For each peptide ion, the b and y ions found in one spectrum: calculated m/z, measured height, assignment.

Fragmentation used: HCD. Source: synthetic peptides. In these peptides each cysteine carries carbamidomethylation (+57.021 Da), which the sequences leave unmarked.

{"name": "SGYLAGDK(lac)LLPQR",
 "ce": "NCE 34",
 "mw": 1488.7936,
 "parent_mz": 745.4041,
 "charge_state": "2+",
 "data": [
  {"mz": 145.061, "intensity": 1, "label": "b2+"},
  {"mz": 175.119, "intensity": 12, "label": "y1+"},
  {"mz": 303.178, "intensity": 2, "label": "y2+"},
  {"mz": 308.124, "intensity": 58, "label": "b3+"},
  {"mz": 400.230, "intensity": 94, "label": "y3+"},
  {"mz": 413.761, "intensity": 1, "label": "y6++"},
  {"mz": 421.208, "intensity": 8, "label": "b4+"},
  {"mz": 492.245, "intensity": 6, "label": "b5+"},
  {"mz": 513.314, "intensity": 27, "label": "y4+"},
  {"mz": 535.304, "intensity": 1, "label": "y9++"},
  {"mz": 549.267, "intensity": 1, "label": "b6+"},
  {"mz": 626.398, "intensity": 16, "label": "y5+"},
  {"mz": 664.294, "intensity": 2, "label": "b7+"},
  {"mz": 826.515, "intensity": 29, "label": "y6+"},
  {"mz": 864.410, "intensity": 3, "label": "b8+"},
  {"mz": 941.541, "intensity": 14, "label": "y7+"},
  {"mz": 998.563, "intensity": 100, "label": "y8+"},
  {"mz": 1069.600, "intensity": 98, "label": "y9+"},
  {"mz": 1182.684, "intensity": 21, "label": "y10+"},
  {"mz": 1345.747, "intensity": 1, "label": "y11+"}
]}

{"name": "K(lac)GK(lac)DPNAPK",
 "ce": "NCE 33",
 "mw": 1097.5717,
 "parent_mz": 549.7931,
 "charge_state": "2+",
 "data": [
  {"mz": 147.113, "intensity": 30, "label": "y1+"},
  {"mz": 244.166, "intensity": 72, "label": "y2+"},
  {"mz": 258.145, "intensity": 25, "label": "b2+"},
  {"mz": 315.203, "intensity": 17, "label": "y3+"},
  {"mz": 392.695, "intensity": 3, "label": "b6++"},
  {"mz": 421.224, "intensity": 4, "label": "y7++"},
  {"mz": 428.214, "intensity": 2, "label": "b7++"},
  {"mz": 429.246, "intensity": 5, "label": "y4+"},
  {"mz": 458.261, "intensity": 39, "label": "b3+"},
  {"mz": 526.298, "intensity": 100, "label": "y5+"},
  {"mz": 573.288, "intensity": 52, "label": "b4+"},
  {"mz": 641.325, "intensity": 26, "label": "y6+"},
  {"mz": 670.341, "intensity": 1, "label": "b5+"},
  {"mz": 784.384, "intensity": 7, "label": "b6+"},
  {"mz": 841.441, "intensity": 23, "label": "y7+"},
  {"mz": 855.421, "intensity": 24, "label": "b7+"},
  {"mz": 898.463, "intensity": 59, "label": "y8+"}
]}

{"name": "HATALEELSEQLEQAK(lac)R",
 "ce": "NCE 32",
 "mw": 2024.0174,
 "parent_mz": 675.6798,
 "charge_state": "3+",
 "data": [
  {"mz": 105.055, "intensity": 1, "label": "b2++"},
  {"mz": 175.119, "intensity": 64, "label": "y1+"},
  {"mz": 209.103, "intensity": 21, "label": "b2+"},
  {"mz": 247.640, "intensity": 1, "label": "b5++"},
  {"mz": 287.669, "intensity": 1, "label": "y4++"},
  {"mz": 310.151, "intensity": 6, "label": "b3+"},
  {"mz": 312.161, "intensity": 11, "label": "b6++"},
  {"mz": 352.190, "intensity": 1, "label": "y5++"},
  {"mz": 375.235, "intensity": 28, "label": "y2+"},
  {"mz": 376.682, "intensity": 16, "label": "b7++"},
  {"mz": 381.188, "intensity": 9, "label": "b4+"},
  {"mz": 408.732, "intensity": 2, "label": "y6++"},
  {"mz": 433.224, "intensity": 18, "label": "b8++"},
  {"mz": 446.272, "intensity": 42, "label": "y3+"},
  {"mz": 472.762, "intensity": 9, "label": "y7++"},
  {"mz": 476.740, "intensity": 14, "label": "b9++"},
  {"mz": 494.272, "intensity": 27, "label": "b5+"},
  {"mz": 541.262, "intensity": 4, "label": "b10++"},
  {"mz": 574.331, "intensity": 48, "label": "y4+"},
  {"mz": 605.291, "intensity": 12, "label": "b11++"},
  {"mz": 623.315, "intensity": 47, "label": "b6+"},
  {"mz": 637.341, "intensity": 1, "label": "y10++"},
  {"mz": 661.833, "intensity": 3, "label": "b12++"},
  {"mz": 703.373, "intensity": 100, "label": "y5+"},
  {"mz": 752.357, "intensity": 98, "label": "b7+"},
  {"mz": 790.384, "intensity": 1, "label": "b14++"},
  {"mz": 816.457, "intensity": 59, "label": "y6+"},
  {"mz": 822.926, "intensity": 1, "label": "y13++"},
  {"mz": 825.902, "intensity": 6, "label": "b15++"},
  {"mz": 865.441, "intensity": 39, "label": "b8+"},
  {"mz": 944.487, "intensity": 1, "label": "y16++"},
  {"mz": 944.516, "intensity": 33, "label": "y7+"},
  {"mz": 952.473, "intensity": 13, "label": "b9+"},
  {"mz": 1073.559, "intensity": 14, "label": "y8+"},
  {"mz": 1081.516, "intensity": 6, "label": "b10+"},
  {"mz": 1160.591, "intensity": 23, "label": "y9+"},
  {"mz": 1209.575, "intensity": 16, "label": "b11+"},
  {"mz": 1273.675, "intensity": 1, "label": "y10+"},
  {"mz": 1322.659, "intensity": 3, "label": "b12+"},
  {"mz": 1451.701, "intensity": 1, "label": "b13+"},
  {"mz": 1531.760, "intensity": 1, "label": "y12+"},
  {"mz": 1579.760, "intensity": 1, "label": "b14+"},
  {"mz": 1650.797, "intensity": 1, "label": "b15+"}
]}

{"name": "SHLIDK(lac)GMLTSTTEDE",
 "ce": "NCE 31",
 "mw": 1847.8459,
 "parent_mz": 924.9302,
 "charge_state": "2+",
 "data": [
  {"mz": 148.060, "intensity": 49, "label": "y1+"},
  {"mz": 225.098, "intensity": 44, "label": "b2+"},
  {"mz": 263.087, "intensity": 100, "label": "y2+"},
  {"mz": 338.182, "intensity": 68, "label": "b3+"},
  {"mz": 392.130, "intensity": 41, "label": "y3+"},
  {"mz": 451.266, "intensity": 23, "label": "b4+"},
  {"mz": 493.178, "intensity": 20, "label": "y4+"},
  {"mz": 566.293, "intensity": 21, "label": "b5+"},
  {"mz": 594.225, "intensity": 26, "label": "y5+"},
  {"mz": 729.369, "intensity": 21, "label": "b13++"},
  {"mz": 766.409, "intensity": 33, "label": "b6+"},
  {"mz": 782.305, "intensity": 18, "label": "y7+"},
  {"mz": 823.431, "intensity": 21, "label": "b7+"},
  {"mz": 881.414, "intensity": 7, "label": "y15++"},
  {"mz": 954.471, "intensity": 39, "label": "b8+"},
  {"mz": 1067.555, "intensity": 23, "label": "b9+"},
  {"mz": 1398.594, "intensity": 7, "label": "y12+"},
  {"mz": 1457.730, "intensity": 5, "label": "b13+"}
]}

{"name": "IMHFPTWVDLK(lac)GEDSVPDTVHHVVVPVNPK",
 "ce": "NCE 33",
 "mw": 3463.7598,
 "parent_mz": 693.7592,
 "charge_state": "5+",
 "data": [
  {"mz": 147.113, "intensity": 12, "label": "y1+"},
  {"mz": 244.166, "intensity": 27, "label": "y2+"},
  {"mz": 358.208, "intensity": 11, "label": "y3+"},
  {"mz": 382.191, "intensity": 11, "label": "b3+"},
  {"mz": 513.288, "intensity": 24, "label": "y14+++"},
  {"mz": 529.259, "intensity": 11, "label": "b4+"},
  {"mz": 554.330, "intensity": 30, "label": "y5+"},
  {"mz": 563.330, "intensity": 7, "label": "y10++"},
  {"mz": 653.398, "intensity": 7, "label": "y6+"},
  {"mz": 663.388, "intensity": 8, "label": "y12++"},
  {"mz": 720.902, "intensity": 15, "label": "y13++"},
  {"mz": 727.360, "intensity": 12, "label": "b6+"},
  {"mz": 742.390, "intensity": 5, "label": "y20+++"},
  {"mz": 752.466, "intensity": 11, "label": "y7+"},
  {"mz": 769.428, "intensity": 100, "label": "y14++"},
  {"mz": 826.398, "intensity": 6, "label": "b21+++"},
  {"mz": 851.535, "intensity": 11, "label": "y8+"},
  {"mz": 913.439, "intensity": 12, "label": "b7+"},
  {"mz": 919.992, "intensity": 5, "label": "y17++"},
  {"mz": 984.513, "intensity": 18, "label": "y18++"},
  {"mz": 988.594, "intensity": 15, "label": "y9+"},
  {"mz": 1013.024, "intensity": 10, "label": "y19++"},
  {"mz": 1125.653, "intensity": 4, "label": "y10+"},
  {"mz": 1127.534, "intensity": 9, "label": "b9+"},
  {"mz": 1240.618, "intensity": 8, "label": "b10+"},
  {"mz": 1440.734, "intensity": 6, "label": "b11+"}
]}

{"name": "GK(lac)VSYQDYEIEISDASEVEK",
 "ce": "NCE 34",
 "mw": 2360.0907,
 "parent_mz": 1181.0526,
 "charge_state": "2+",
 "data": [
  {"mz": 147.113, "intensity": 9, "label": "y1+"},
  {"mz": 258.145, "intensity": 100, "label": "b2+"},
  {"mz": 276.155, "intensity": 7, "label": "y2+"},
  {"mz": 357.213, "intensity": 21, "label": "b3+"},
  {"mz": 375.224, "intensity": 7, "label": "y3+"},
  {"mz": 444.245, "intensity": 8, "label": "b4+"},
  {"mz": 504.266, "intensity": 11, "label": "y4+"},
  {"mz": 591.298, "intensity": 12, "label": "y5+"},
  {"mz": 607.309, "intensity": 5, "label": "b5+"},
  {"mz": 662.336, "intensity": 17, "label": "y6+"},
  {"mz": 777.362, "intensity": 7, "label": "y7+"},
  {"mz": 864.395, "intensity": 23, "label": "y8+"},
  {"mz": 977.479, "intensity": 12, "label": "y9+"},
  {"mz": 1106.521, "intensity": 16, "label": "y10+"},
  {"mz": 1219.605, "intensity": 6, "label": "y11+"},
  {"mz": 1348.648, "intensity": 5, "label": "y12+"},
  {"mz": 1511.711, "intensity": 6, "label": "y13+"},
  {"mz": 1626.738, "intensity": 7, "label": "y14+"}
]}

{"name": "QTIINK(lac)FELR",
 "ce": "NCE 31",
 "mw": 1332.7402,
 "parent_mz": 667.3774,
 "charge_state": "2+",
 "data": [
  {"mz": 175.119, "intensity": 46, "label": "y1+"},
  {"mz": 230.114, "intensity": 25, "label": "b2+"},
  {"mz": 288.203, "intensity": 23, "label": "y2+"},
  {"mz": 343.198, "intensity": 13, "label": "b3+"},
  {"mz": 382.719, "intensity": 3, "label": "y5++"},
  {"mz": 417.246, "intensity": 11, "label": "y3+"},
  {"mz": 439.740, "intensity": 3, "label": "y6++"},
  {"mz": 456.282, "intensity": 1, "label": "b4+"},
  {"mz": 496.282, "intensity": 6, "label": "y7++"},
  {"mz": 564.314, "intensity": 43, "label": "y4+"},
  {"mz": 570.325, "intensity": 4, "label": "b5+"},
  {"mz": 764.430, "intensity": 28, "label": "y5+"},
  {"mz": 770.441, "intensity": 1, "label": "b6+"},
  {"mz": 878.473, "intensity": 100, "label": "y6+"},
  {"mz": 991.557, "intensity": 83, "label": "y7+"},
  {"mz": 1104.641, "intensity": 60, "label": "y8+"},
  {"mz": 1159.636, "intensity": 1, "label": "b9+"},
  {"mz": 1205.689, "intensity": 10, "label": "y9+"}
]}

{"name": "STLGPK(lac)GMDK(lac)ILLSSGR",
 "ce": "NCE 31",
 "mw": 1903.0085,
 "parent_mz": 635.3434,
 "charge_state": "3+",
 "data": [
  {"mz": 175.119, "intensity": 25, "label": "y1+"},
  {"mz": 189.087, "intensity": 9, "label": "b2+"},
  {"mz": 232.140, "intensity": 5, "label": "y2+"},
  {"mz": 260.148, "intensity": 2, "label": "y5++"},
  {"mz": 302.171, "intensity": 2, "label": "b3+"},
  {"mz": 316.690, "intensity": 2, "label": "y6++"},
  {"mz": 319.172, "intensity": 20, "label": "y3+"},
  {"mz": 357.195, "intensity": 1, "label": "b7++"},
  {"mz": 359.193, "intensity": 7, "label": "b4+"},
  {"mz": 406.204, "intensity": 78, "label": "y4+"},
  {"mz": 519.289, "intensity": 94, "label": "y5+"},
  {"mz": 580.287, "intensity": 6, "label": "b10++"},
  {"mz": 624.834, "intensity": 1, "label": "y11++"},
  {"mz": 632.373, "intensity": 100, "label": "y6+"},
  {"mz": 636.829, "intensity": 1, "label": "b11++"},
  {"mz": 656.361, "intensity": 13, "label": "b6+"},
  {"mz": 713.383, "intensity": 3, "label": "b7+"},
  {"mz": 724.893, "intensity": 1, "label": "y12++"},
  {"mz": 745.457, "intensity": 28, "label": "y7+"},
  {"mz": 773.419, "intensity": 7, "label": "y13++"},
  {"mz": 801.930, "intensity": 6, "label": "y14++"},
  {"mz": 844.423, "intensity": 6, "label": "b8+"},
  {"mz": 865.456, "intensity": 1, "label": "b16++"},
  {"mz": 945.573, "intensity": 2, "label": "y8+"},
  {"mz": 959.450, "intensity": 11, "label": "b9+"},
  {"mz": 1060.600, "intensity": 4, "label": "y9+"},
  {"mz": 1159.566, "intensity": 9, "label": "b10+"},
  {"mz": 1248.662, "intensity": 4, "label": "y11+"},
  {"mz": 1272.650, "intensity": 6, "label": "b11+"},
  {"mz": 1385.734, "intensity": 1, "label": "b12+"}
]}

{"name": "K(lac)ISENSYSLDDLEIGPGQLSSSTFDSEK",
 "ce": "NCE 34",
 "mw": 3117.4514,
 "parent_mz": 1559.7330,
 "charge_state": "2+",
 "data": [
  {"mz": 147.113, "intensity": 7, "label": "y1+"},
  {"mz": 314.207, "intensity": 34, "label": "b2+"},
  {"mz": 363.187, "intensity": 25, "label": "y3+"},
  {"mz": 401.239, "intensity": 27, "label": "b3+"},
  {"mz": 478.214, "intensity": 28, "label": "y4+"},
  {"mz": 530.282, "intensity": 8, "label": "b4+"},
  {"mz": 625.283, "intensity": 17, "label": "y5+"},
  {"mz": 644.325, "intensity": 6, "label": "b5+"},
  {"mz": 726.330, "intensity": 26, "label": "y6+"},
  {"mz": 731.357, "intensity": 13, "label": "b6+"},
  {"mz": 813.362, "intensity": 39, "label": "y7+"},
  {"mz": 900.395, "intensity": 41, "label": "y8+"},
  {"mz": 987.427, "intensity": 58, "label": "y9+"},
  {"mz": 1100.511, "intensity": 26, "label": "y10+"},
  {"mz": 1228.569, "intensity": 5, "label": "y11+"},
  {"mz": 1285.591, "intensity": 9, "label": "y12+"},
  {"mz": 1382.643, "intensity": 51, "label": "y13+"},
  {"mz": 1439.665, "intensity": 100, "label": "y14+"},
  {"mz": 1552.749, "intensity": 22, "label": "y15+"},
  {"mz": 1681.792, "intensity": 14, "label": "y16+"}
]}